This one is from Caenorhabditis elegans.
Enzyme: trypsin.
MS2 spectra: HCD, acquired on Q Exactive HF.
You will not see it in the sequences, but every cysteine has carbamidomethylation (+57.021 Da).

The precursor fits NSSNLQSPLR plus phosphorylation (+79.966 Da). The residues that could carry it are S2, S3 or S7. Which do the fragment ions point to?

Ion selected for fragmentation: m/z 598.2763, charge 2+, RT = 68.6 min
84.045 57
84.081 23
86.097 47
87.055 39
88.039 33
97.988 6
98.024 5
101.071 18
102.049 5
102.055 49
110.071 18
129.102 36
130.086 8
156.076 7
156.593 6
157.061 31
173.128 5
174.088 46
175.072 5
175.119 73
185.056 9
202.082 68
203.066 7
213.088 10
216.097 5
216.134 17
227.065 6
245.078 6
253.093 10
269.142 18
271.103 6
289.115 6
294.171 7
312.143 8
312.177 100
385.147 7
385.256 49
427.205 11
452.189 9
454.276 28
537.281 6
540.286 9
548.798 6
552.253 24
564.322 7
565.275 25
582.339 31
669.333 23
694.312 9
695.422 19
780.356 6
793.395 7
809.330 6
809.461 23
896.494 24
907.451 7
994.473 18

On the basis of b3 at 289.115, y4 at 552.253 and y6 at 793.395, the site that fits is S7, not S3. For b2 at 202.082, y4 at 552.253 and y8 at 994.473, S7 gives a match and placement on S2 gives none. The modified residue is S7: NSSNLQS[+79.9663]PLR.

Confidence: 99%
Ion assignments:
- Q-NH3 immonium, 84.05
- L/I immonium, 86.10
- a1, 87.06
- Q immonium, 101.07
- SS-H2O internal, 157.06
- a2, 174.09
- SS internal, 175.07
- y1, 175.12
- b2-NH3, 185.06
- b2, 202.08
- b3-H2O, 271.10
- b3, 289.12
- b4-H2O, 385.15
- y3, 385.26
- y4-H3PO4, 454.28
- y4, 552.25
- y5-H3PO4, 582.34
- y6-H3PO4, 695.42
- y6, 793.40
- y7-H3PO4, 809.46
- y8-H3PO4, 896.49
- y8, 994.47